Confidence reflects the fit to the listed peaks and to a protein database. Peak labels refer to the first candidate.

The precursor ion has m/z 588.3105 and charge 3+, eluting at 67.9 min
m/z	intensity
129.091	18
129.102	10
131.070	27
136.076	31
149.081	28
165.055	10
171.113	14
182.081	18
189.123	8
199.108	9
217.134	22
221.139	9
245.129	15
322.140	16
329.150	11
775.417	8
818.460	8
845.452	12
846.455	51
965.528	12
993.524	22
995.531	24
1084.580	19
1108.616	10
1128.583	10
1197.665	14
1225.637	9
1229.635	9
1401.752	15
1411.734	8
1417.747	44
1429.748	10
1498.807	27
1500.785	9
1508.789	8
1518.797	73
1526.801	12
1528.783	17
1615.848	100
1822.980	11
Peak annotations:
m/z 1615.848: y_14
m/z 1518.797: y_13
m/z 1417.747: y_12
m/z 136.076: imm(Y)
m/z 217.134: a_2
m/z 1084.580: y_9
m/z 322.140: TGY internal
m/z 245.129: b_2
m/z 171.113: y_2-H2O
m/z 1197.665: y_10
m/z 199.108: PT internal
m/z 1500.785: y_13-H2O
m/z 189.123: y_2
Potential peptides:
1) FPTGYIFDRFKTTVA (confidence 0.90)
Mods: none; Calculated monoisotopic mass: 1761.9090 Da; Precursor mass error: +0.4 ppm; Matched intensity: 47%; Bonds covered: 6 of 14; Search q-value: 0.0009; Protein match: Equilibrative nucleobase transporter 1 (SLC43A3, Q8NBI5); Taxon: Homo sapiens; Precursor neutral mass: 1761.910 Da; Stretches of unproven order: G4-Y5, F7-T13, V14-A15

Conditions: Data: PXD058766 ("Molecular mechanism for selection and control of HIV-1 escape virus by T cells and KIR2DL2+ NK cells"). Organisms in this study: Homo sapiens and Human immunodeficiency virus 1. Sample conditions: strain: CD4.221-C*12:02; material: B lymphoblastoid cells; treatment: HIV-1 NL4-3 PolV472A infection; genotype: virus Pol V472A mutant; time: 3 days post infection; extract: HLA class I peptides (W6/32 immunoprecipitation); fraction: even fraction pool. Keep in mind that nobody digested this sample with a protease before measuring it. These spectra were measured on Q Exactive HF.